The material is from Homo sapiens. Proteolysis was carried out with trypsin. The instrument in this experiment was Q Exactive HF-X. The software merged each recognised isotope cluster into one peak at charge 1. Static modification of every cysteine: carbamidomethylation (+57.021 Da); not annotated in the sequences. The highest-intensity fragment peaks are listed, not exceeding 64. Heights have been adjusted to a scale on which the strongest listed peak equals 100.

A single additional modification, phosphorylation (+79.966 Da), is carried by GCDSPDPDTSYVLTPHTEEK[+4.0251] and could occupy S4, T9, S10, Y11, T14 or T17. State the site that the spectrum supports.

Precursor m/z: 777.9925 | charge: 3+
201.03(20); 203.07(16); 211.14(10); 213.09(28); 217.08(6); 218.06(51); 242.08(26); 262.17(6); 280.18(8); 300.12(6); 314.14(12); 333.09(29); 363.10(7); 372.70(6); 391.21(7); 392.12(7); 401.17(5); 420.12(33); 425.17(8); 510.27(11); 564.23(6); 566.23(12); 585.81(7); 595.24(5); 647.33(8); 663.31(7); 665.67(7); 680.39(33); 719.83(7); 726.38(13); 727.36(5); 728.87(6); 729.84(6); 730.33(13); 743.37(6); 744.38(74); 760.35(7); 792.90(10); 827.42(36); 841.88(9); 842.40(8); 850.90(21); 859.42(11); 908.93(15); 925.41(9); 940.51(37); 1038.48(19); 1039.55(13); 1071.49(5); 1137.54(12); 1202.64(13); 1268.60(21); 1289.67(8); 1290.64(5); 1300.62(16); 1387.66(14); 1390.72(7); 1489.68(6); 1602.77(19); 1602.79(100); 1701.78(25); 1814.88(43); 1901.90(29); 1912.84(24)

For y7 at 925.41, y8 at 1038.48 and y9 at 1137.54, T14 gives a match and placement on Y11 gives none. The assignment to T14 agrees with y4 at 510.27, y5 at 647.33 and y6 at 744.38, while the assignment to T17 does not. y8 at 1038.48, y9 at 1137.54 and y10 at 1300.62: consistent with T14, not with S10. The residue carrying it is T14: GCDSPDPDTSYVLT[+79.9663]PHTEEK[+4.0251].

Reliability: confident, 99%
Fragment matches:
| m/z | ion |
|---|---|
| 1602.79 | y14-H3PO4 |
| 744.38 | y6 |
| 218.06 | b2 |
| 1814.88 | y16-H3PO4 |
| 940.51 | y8-H3PO4 |
| 827.42 | y7-H3PO4 |
| 420.12 | b4 |
| 333.09 | b3 |
| 1901.90 | y17-H3PO4 |
| 213.09 | int. PD |
| 1912.84 | y16 |
| 850.90 | y14²⁺ |
| 1038.48 | y8 |
| 203.07 | int. DS |
| 1300.62 | y10 |
| 1387.66 | y11 |
| 726.38 | y6-H2O |
| 1202.64 | y10-H3PO4 |
| 1137.54 | y9 |
| 314.14 | int. PDT |
| 859.42 | y15-H3PO4²⁺ |
| 510.27 | y4 |
| 841.88 | y14-H2O²⁺ |
| 925.41 | y7 |
| 425.17 | int. PDPD |
| 647.33 | y5 |
| 1289.67 | y11-H3PO4 |
| 280.18 | y2 |
| 391.21 | y3-H2O |
| 363.10 | int. CDS |
| 392.12 | a4 |
| 1390.72 | y12-H3PO4 |
| 564.23 | int. PDTSY |
| 372.70 | y6²⁺ |
| 217.08 | int. DT |
| 262.17 | y2-H2O |
| 300.12 | int. DSP |
| 727.36 | y6-NH3 |
| 401.17 | int. PDTS |